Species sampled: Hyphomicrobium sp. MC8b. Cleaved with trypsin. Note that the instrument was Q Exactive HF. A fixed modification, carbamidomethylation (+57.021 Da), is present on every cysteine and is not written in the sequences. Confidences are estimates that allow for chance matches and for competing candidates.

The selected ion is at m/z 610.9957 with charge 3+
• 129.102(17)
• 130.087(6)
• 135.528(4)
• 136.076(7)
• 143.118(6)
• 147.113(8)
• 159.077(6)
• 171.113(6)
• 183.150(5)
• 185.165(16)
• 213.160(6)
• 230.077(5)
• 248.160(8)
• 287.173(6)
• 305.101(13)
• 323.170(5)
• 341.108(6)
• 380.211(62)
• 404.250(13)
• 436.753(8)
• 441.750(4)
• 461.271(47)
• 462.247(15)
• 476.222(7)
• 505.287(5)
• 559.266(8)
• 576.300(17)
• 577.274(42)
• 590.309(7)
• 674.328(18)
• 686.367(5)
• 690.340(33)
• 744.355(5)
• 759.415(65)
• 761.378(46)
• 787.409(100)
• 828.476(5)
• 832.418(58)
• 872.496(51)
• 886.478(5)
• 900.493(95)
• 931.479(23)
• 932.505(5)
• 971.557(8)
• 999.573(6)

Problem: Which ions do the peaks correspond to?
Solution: y1 +K = 147.113 | y2 +T = 248.160 | y4 +VG = 404.250 | y5 +G = 461.271 | y6 +D = 576.300 | y7 +N = 690.340 | y8 +A = 761.378 | y9 +A = 832.418 | y10 +V = 931.479 | b2 +TG = 159.077 | b4 +FR = 462.247 | b5 +D = 577.274 | b6 +P = 674.328 | b7 +I = 787.409 | b8 +L = 900.493 | b9 +V = 999.573 | y1-H2O = 129.102 | y1-NH3 = 130.087 | y3-H2O = 287.173 | y8-NH3 = 744.355 | b5-H2O = 559.266 | b8-H2O++ = 441.750 | a7 = 759.415 | a8 = 872.496 | internal VA-CO = 143.118 | internal VA = 171.113 | internal LV-CO = 185.165 | internal LV = 213.160 | internal ND = 230.077 | internal GFRD = 476.222

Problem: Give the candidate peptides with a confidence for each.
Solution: TGFRDPILVAANDGVGTK
Est. probability: 99%

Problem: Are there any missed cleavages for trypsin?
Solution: Cleavage was missed after R4, for a total of 1.

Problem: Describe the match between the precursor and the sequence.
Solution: Error in ppm: +0.9 (calculated m/z 610.9951).